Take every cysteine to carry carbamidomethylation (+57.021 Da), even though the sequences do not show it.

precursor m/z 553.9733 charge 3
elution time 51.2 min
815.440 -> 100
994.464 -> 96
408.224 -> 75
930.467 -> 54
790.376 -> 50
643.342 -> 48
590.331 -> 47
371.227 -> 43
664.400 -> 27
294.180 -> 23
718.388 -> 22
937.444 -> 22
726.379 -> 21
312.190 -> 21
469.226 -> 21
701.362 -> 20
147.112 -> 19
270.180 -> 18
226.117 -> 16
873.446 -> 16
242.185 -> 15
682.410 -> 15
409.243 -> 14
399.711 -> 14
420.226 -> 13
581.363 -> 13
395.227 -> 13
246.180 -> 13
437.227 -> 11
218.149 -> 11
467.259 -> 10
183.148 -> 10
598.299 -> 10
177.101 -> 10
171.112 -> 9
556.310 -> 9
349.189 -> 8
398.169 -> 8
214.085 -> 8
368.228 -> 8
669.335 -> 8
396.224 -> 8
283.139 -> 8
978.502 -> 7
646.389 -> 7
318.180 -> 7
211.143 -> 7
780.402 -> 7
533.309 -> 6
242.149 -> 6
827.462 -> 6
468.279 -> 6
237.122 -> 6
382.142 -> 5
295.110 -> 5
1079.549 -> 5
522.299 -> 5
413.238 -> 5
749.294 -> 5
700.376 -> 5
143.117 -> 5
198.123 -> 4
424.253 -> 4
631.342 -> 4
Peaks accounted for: 147.112 = y1 +K, 218.149 = y2 +A, 349.189 = y3 +M, 420.226 = y4 +A, 533.309 = y5 +L, 590.331 = y6 +G, 718.388 = y7 +Q, 815.440 = y8 +P, 408.224 = y8++, 978.502 = y9 +Y, 1079.549 = y10 +T, 270.180 = b2 +[+27.9949]-KL, 371.227 = b3 +T, 468.279 = b4 +P, 581.363 = b5 +I, 682.410 = b6 +T, 701.362 = y7-NH3, 399.711 = y8-NH3++, 664.400 = b6-H2O, 827.462 = b7-H2O, 242.185 = a2, 143.117 = internal GL-CO, 171.112 = internal GL, 183.148 = internal PI-CO, 198.123 = internal PQ-CO, 211.143 = internal PI, 226.117 = internal PQ, 242.149 = internal GLA, 283.139 = internal PQG, 294.180 = internal LTP-H2O, 312.190 = internal LTP, 396.224 = internal PQGL, 413.238 = internal TPIT, 467.259 = internal PQGLA, 598.299 = internal PQGLAM
Call: [+27.9949]-KLTPITYPQGLAMAK
Match confidence: 0.65
Competing matches: K[+27.9949]LTPITYPQGLAMAK [0.15]; KLT[+27.9949]PITYPQGLAMAK [0.10]
Protein: Ras-related C3 botulinum toxin substrate 1 (Rac1, P63001) | Position in protein: 133-147 | Observed mass: 1658.898 Da

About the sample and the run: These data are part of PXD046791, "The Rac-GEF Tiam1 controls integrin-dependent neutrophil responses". The sample was prepared from Mus musculus. Recorded for this sample: material: neutrophils; treatment: fMLP; bait GST-Rac1-G15A; extract: GST-Rac1-G15A pull-down, high-pH reversed-phase fractions. The digesting enzyme was trypsin. Acquired on Orbitrap Fusion Lumos with HCD.